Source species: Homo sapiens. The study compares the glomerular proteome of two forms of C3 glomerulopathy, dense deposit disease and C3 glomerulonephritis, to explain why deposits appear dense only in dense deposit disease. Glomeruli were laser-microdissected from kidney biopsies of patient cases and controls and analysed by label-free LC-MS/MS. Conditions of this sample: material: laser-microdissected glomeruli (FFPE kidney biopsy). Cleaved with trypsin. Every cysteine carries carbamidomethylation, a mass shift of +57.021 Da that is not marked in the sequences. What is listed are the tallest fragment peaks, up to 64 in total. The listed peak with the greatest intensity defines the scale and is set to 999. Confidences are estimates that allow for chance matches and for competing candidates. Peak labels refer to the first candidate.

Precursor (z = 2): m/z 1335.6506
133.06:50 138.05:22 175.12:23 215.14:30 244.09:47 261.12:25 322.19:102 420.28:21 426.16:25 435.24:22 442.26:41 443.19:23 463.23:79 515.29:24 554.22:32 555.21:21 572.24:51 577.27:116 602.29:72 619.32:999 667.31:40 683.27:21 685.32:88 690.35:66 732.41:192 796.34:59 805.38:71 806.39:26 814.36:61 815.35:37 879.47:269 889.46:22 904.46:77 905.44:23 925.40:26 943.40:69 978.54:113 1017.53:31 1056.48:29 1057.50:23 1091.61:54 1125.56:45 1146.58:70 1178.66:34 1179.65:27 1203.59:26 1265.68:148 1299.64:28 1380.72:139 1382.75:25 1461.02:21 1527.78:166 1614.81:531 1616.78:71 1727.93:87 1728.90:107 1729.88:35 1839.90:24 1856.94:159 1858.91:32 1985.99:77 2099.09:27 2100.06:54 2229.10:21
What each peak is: none
Putative peptide: no confident match